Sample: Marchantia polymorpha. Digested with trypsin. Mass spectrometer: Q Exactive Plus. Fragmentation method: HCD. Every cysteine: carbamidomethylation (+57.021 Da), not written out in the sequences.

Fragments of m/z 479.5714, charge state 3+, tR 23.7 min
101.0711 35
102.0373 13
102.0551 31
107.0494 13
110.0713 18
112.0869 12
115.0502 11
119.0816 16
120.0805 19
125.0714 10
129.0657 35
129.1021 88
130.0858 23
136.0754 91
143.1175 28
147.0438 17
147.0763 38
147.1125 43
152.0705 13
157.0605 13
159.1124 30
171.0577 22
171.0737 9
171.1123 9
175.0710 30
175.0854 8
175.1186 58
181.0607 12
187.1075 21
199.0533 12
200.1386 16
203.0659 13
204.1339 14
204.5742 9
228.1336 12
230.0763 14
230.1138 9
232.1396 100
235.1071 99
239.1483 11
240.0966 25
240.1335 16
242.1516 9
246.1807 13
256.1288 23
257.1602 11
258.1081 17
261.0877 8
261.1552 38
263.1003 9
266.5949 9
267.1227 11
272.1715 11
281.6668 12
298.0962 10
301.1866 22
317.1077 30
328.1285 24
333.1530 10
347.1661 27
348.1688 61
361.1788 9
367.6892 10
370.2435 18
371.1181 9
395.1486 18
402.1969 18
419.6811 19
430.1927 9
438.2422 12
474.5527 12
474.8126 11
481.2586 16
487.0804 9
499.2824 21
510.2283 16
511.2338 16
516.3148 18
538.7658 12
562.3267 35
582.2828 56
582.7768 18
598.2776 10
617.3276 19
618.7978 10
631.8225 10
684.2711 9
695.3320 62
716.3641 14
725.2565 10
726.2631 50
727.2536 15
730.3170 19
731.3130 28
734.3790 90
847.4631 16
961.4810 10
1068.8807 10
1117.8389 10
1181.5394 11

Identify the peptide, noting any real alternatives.
SSVSDNIGDTGTKR (99%)

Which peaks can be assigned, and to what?
175.1186  y1 +R
562.3267  y5
281.6668  y5^2
734.3790  y7 +GD
367.6892  y7^2
847.4631  y8 +I
481.2586  y9^2 +N
538.7658  y10^2 +D
582.2828  y11^2 +S
631.8225  y12^2 +V
175.0710  b2 +SS
361.1788  b4 +VS
716.3641  y7-H2O
157.0605  b2-H2O
256.1288  b3-H2O
147.0763  a2
112.0869  immonium R-NH3

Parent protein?
non-specific serine/threonine protein kinase (Mp_7g04170, A0AAF6BW00), residues 15 to 28.

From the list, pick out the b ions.
b2 and b4.

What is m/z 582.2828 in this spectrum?
It is y11^2 at m/z 582.2828: the last 11 residues (SDNIGDTGTKR), charge 2+.

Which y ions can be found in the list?
y1, y5, y7, y8, y9, y10, y11 and y12.